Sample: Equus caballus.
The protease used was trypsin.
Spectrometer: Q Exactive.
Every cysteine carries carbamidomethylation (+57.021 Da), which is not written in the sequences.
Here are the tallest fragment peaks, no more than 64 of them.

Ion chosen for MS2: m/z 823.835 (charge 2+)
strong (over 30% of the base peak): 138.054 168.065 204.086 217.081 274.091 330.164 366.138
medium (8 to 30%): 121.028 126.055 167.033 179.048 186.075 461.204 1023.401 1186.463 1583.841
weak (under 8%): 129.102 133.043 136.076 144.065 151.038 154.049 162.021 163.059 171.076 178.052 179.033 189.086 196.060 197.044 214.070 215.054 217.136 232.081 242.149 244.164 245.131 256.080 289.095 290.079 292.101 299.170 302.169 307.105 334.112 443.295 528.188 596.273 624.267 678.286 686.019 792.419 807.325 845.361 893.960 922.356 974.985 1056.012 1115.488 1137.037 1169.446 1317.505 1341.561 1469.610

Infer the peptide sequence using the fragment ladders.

The precursor sits at m/z 823.835 with charge 2+, so the neutral mass is 1645.655 Da.

y series, reading in from the C-terminus, initial value water plus a proton (19.018):
y1 179.048: +160.030 = C(+57.02)
y2 307.105: +128.057 = Q
y ion 678.286: +371.181 = unidentified residues
y ion 807.325: +129.039 = E
y ion 922.356: +115.031 = D
y ion 1023.401: +101.045 = T
y ion 1186.463: +163.062 = Y
y ion 1317.505: +131.042 = M
Intact peptide (MH+) less the final y ion: 329.16 = unidentified residues

b ions in order from the N-terminus, measured from a proton (1.007):
b2 217.081: +216.074 = perhaps D + T, or E + S (order unknown)
b3 330.164: +113.083 = L/I
b4 461.204: +131.040 = M
b5 624.267: +163.063 = Y

Result: (216.074 Da)LMYTDE(371.181 Da)QC, incomplete where a mass is shown. L stands for leucine or isoleucine, which have the same mass.

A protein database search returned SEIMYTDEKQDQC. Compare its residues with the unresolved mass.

SE accounts for the 216.074 gap (calc. 216.075).
KQD accounts for the 371.181 gap (calc. 371.180).
Peptide mass: 1645.660 Da (calculated).

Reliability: almost certain
Fragment annotation: imm(C(cam)) 133.043, imm(Y) 136.076, y1 179.048, a2 189.086, b2 217.081, y2-H2O 289.095, y2-NH3 290.079, a3 302.169, y2 307.105, b3 330.164, b4 461.204, a5 596.273, b5 624.267, y5 678.286, y6 807.325, y7 922.356, y8 1023.401, y9-NH3 1169.446, y9 1186.463, y10 1317.505